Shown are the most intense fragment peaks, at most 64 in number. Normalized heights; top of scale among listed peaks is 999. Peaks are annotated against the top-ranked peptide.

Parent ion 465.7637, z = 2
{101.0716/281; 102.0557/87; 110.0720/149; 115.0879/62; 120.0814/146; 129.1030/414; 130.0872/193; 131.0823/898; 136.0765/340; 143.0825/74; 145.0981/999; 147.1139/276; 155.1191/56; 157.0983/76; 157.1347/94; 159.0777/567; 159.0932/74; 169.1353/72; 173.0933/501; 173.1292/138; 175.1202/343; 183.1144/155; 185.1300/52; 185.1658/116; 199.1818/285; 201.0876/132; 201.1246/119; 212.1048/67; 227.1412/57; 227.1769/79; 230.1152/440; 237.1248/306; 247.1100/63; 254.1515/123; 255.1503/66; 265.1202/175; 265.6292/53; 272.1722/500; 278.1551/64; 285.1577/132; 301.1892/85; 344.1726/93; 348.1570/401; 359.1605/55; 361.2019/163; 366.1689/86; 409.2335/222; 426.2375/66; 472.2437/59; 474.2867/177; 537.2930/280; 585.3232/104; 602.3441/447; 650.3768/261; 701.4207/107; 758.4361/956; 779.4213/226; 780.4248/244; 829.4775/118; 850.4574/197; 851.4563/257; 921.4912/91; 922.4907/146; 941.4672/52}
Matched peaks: 101.0716 = imm. Q, 145.0981 = a2+, 159.0932 = imm. W, 173.0933 = b2+, 175.1202 = y1+, 212.1048 = b3-H2O+, 230.1152 = b3+, 285.1577 = int(GVQ), 344.1726 = y2-NH3+, 361.2019 = y2+, 474.2867 = y3+, 585.3232 = y4-NH3+, 602.3441 = y4+, 701.4207 = y5+, 758.4361 = y6+, 829.4775 = y7+
Shortlist:
1. TAGVQIWR (almost certain)
Mods: none; Formula: C42H67N13O11; Monoisotopic mass: 929.5083 Da; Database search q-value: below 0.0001; Source protein: Gelsolin-like domain-containing protein (A0A8R2HNI6); Location: 55-62
Looks chimeric with: SAILSAAELQHPR, 3+, precursor 464.93. Ions: 159.0777 = b2+, 272.1722 = y2+, 409.2335 = y3+, 537.2930 = y4+, 650.3768 = y5+, 779.4213 = y6+, 850.4574 = y7+, 921.4912 = y8+

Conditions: Organism: Bombyx mori. Sample details: material: whole animal; time: egg, freshly laid (white); stage: egg. Protein cleavage by trypsin. Mass spectrometer: Orbitrap Exploris 480. Fragmentation method: HCD.